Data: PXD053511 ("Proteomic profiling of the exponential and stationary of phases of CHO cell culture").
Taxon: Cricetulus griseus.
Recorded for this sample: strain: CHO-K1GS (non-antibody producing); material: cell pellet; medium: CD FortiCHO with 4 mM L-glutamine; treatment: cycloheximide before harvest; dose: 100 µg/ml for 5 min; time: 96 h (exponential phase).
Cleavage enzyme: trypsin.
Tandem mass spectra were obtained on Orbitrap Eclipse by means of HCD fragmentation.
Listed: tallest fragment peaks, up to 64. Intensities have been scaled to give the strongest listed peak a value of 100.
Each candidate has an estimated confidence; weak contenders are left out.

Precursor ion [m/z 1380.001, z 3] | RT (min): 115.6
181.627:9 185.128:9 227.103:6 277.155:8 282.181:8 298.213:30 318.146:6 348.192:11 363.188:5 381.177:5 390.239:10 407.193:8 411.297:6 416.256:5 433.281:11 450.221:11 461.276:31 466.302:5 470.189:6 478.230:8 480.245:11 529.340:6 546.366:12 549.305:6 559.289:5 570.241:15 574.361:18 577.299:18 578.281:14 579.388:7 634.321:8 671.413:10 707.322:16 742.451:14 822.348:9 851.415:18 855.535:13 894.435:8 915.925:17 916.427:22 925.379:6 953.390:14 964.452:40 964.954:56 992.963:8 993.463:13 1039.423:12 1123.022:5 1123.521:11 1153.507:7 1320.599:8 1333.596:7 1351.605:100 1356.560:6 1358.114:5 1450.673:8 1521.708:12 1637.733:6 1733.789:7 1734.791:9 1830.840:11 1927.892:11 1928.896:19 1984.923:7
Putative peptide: ALLYLPIAPEVEDPEENPYGPPPDAVPTSLMDEGASSEK - 98%
Chemical formula: C184H281N41O65S | Share of listed intensity explained: 82% | Backbone bonds with an ion: 21 of 38 | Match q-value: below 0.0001 | From protein: Retinoblastoma-binding protein 5 (Rbbp5, G3HAX2) | Position in protein: 398-436
Peak annotations: b2 at 185.128, int(PE) at 227.103, int(LY) at 277.155, int(PIA) at 282.181, b3 at 298.213, int(PYG) at 318.146, y3 at 363.188, int(PPDA) at 381.177, int(LLY) at 390.239, int(PPPD) at 407.193, a4 at 433.281, y4 at 450.221, b4 at 461.276, int(PEEN) at 470.189, int(PPPDA) at 478.230, int(PPDAV) at 480.245, a5 at 546.366, int(PEVED) at 570.241, b5 at 574.361, int(PPPDAV) at 577.299, y6 at 578.281, b6 at 671.413, y7 at 707.322, y8 at 822.348, b8 at 855.535, y18^2 at 915.925, y18^2 13C at 916.427, y9 at 953.390, y19^2 at 964.452, y19^2 13C at 964.954, y20^2 at 992.963, y20^2 13C at 993.463, y22^2 at 1123.022, y22^2 13C at 1123.521, y11 at 1153.507, y13-H2O at 1333.596, y13 at 1351.605, y14 at 1450.673, y15 at 1521.708, y17 at 1733.789, y17 13C at 1734.791, y18 at 1830.840, y19 at 1927.892, y19 13C at 1928.896, y20 at 1984.923